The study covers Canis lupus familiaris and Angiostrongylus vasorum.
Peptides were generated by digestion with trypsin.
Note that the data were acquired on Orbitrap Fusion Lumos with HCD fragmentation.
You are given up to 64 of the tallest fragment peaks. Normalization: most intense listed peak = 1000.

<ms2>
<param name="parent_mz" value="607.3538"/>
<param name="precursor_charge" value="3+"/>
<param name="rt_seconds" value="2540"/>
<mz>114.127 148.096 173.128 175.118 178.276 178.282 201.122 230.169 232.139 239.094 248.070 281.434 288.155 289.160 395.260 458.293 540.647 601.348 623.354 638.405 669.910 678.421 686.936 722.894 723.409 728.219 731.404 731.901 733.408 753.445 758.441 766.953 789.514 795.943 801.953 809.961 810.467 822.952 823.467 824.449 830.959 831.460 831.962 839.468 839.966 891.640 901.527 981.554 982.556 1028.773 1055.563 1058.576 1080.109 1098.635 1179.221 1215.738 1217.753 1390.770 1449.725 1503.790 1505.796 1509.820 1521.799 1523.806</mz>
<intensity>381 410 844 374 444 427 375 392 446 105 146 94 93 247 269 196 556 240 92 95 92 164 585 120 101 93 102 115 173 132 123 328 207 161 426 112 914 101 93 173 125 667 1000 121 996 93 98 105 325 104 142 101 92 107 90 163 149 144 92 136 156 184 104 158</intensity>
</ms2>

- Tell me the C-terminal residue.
  Arginine (R).

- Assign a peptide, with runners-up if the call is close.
  SLSC[Carbamidomethyl]PK[TMT6plex]EGK[TMT6plex]LSR (0.99)

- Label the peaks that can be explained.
  175.118 = y1 | 789.514 = y5 | 395.260 = y5²⁺ | 638.405 = y7²⁺ | 686.936 = y8²⁺ | 766.953 = y9²⁺ | 810.467 = y10²⁺ | 540.647 = y10³⁺ | 201.122 = b2 | 288.155 = b3 | 723.409 = b9²⁺ | 823.467 = b11²⁺ | 901.527 = y6-NH3 | 678.421 = y8-NH3²⁺ | 758.441 = y9-NH3²⁺ | 801.953 = y10-NH3²⁺ | 173.128 = a2 | 601.348 = parent-H2O³⁺ | 230.169 = tag ion